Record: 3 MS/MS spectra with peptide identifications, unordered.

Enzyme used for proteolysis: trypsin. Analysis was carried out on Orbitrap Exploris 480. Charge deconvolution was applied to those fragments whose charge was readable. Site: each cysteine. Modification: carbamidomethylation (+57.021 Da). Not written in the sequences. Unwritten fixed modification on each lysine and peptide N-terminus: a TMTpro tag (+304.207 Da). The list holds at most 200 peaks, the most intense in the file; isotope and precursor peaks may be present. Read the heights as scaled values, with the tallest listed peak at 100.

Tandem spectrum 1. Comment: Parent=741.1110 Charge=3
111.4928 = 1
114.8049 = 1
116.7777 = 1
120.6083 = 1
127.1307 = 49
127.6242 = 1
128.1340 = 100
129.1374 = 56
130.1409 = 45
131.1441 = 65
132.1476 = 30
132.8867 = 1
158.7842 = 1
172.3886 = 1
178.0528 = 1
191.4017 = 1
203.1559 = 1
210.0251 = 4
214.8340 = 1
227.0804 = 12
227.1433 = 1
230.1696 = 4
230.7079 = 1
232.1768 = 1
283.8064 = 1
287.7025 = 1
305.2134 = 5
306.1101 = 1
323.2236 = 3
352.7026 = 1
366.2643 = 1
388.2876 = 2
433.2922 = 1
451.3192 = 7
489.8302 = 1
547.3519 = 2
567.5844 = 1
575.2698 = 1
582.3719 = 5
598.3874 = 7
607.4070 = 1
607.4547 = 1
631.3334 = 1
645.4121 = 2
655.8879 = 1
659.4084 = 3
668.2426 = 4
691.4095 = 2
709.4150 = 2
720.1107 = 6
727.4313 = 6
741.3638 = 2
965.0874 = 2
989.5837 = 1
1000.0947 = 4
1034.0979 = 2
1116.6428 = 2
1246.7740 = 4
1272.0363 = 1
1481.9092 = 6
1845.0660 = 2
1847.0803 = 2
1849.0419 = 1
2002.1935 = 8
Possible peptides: {"QKLNAM(+15.99)AIEFK": "99%"}
Mods: oxidation on M6
Calculated monoisotopic mass: 2220.3122 Da
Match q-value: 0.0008
Order not shown by the fragments: Q1-K2, N4-A5
Assignments:
- 128.1340: tag reporter
- 131.1441: tag reporter
- 129.1374: tag reporter
- 127.1307: tag reporter
- 130.1409: tag reporter
- 132.1476: tag reporter
- 451.3192: y1
- 598.3874: y2
- 727.4313: y3
- 305.2134: cleaved tag
- 582.3719: b5++
- 1246.7740: b6-CH4SO
- 691.4095: b7++
- 709.4150: y3-H2O
- 433.2922: b2++
- 489.8302: b3++
- 655.8879: b6++

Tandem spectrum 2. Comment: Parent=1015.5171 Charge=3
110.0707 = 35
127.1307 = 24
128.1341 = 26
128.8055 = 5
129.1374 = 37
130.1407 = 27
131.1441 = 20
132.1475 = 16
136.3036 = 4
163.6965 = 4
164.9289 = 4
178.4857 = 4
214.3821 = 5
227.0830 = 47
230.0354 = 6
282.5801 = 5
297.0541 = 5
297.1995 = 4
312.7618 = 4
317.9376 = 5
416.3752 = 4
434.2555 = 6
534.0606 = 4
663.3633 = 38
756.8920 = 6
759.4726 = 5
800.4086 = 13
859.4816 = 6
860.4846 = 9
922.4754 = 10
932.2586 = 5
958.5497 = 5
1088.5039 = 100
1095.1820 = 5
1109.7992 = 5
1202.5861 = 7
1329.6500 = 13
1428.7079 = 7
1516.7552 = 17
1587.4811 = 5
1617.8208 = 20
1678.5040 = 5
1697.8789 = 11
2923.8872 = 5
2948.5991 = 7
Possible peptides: {"ETGAPVVFDATHSVQLPGGQGTSSGGQR": "90%"}
Mods: only the fixed ones
Calculated monoisotopic mass: 3043.5284 Da
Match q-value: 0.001
Order not shown by the fragments: T2-A4, P5-V6, F8-S13, P17-R28
Assignments:
- 1088.5039: y12
- 663.3633: b4
- 129.1374: tag reporter
- 110.0707: Imm-H
- 130.1407: tag reporter
- 128.1341: tag reporter
- 127.1307: tag reporter
- 131.1441: tag reporter
- 132.1475: tag reporter
- 1329.6500: y14
- 1697.8789: b14-H2O
- 922.4754: b15++
- 1428.7079: y15
- 434.2555: b1
- 859.4816: b6
- 958.5497: b7

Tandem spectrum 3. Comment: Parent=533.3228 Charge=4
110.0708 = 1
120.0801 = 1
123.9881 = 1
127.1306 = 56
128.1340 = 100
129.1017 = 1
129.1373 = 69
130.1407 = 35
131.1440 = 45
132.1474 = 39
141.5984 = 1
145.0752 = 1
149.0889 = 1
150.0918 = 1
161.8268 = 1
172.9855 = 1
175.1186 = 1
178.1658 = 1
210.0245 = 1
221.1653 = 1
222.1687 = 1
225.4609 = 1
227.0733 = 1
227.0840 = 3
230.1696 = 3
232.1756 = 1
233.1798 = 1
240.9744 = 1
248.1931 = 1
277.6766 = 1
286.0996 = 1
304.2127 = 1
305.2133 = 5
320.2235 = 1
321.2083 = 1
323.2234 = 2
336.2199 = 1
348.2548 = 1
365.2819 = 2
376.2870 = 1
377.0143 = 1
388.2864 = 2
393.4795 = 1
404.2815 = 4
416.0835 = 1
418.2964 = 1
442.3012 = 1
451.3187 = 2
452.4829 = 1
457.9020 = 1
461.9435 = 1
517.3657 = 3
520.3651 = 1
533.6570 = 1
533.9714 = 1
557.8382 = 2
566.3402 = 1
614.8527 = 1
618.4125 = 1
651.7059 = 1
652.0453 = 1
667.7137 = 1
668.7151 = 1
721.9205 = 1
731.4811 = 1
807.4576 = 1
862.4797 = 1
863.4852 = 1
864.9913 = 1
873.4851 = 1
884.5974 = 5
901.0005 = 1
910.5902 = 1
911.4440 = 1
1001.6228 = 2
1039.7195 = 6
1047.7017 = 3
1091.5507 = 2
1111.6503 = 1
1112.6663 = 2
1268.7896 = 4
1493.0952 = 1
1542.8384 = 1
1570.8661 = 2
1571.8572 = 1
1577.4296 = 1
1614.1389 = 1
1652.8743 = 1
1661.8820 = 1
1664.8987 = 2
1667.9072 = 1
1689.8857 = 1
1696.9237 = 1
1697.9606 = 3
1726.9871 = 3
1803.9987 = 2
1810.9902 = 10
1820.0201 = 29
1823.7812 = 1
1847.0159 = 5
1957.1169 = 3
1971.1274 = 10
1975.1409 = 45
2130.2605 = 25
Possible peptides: {"VLTEDNDKRK": "90%"}
Mods: only the fixed ones
Calculated monoisotopic mass: 2129.2626 Da
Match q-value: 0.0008
Order not shown by the fragments: N6-D7
Assignments:
- 128.1340: tag reporter
- 129.1373: tag reporter
- 127.1306: tag reporter
- 131.1440: tag reporter
- 132.1474: tag reporter
- 130.1407: tag reporter
- 2130.2605: parent
- 1039.7195: y3
- 305.2133: cleaved tag
- 1268.7896: y5
- 404.2815: b1
- 517.3657: b2
- 1726.9871: y9
- 451.3187: y1
- 1091.5507: b7
- 376.2870: a1
- 304.2127: y2++
- 461.9435: y6+++
- 862.4797: b5
- 807.4576: y8++
- 618.4125: b3
- 520.3651: y3++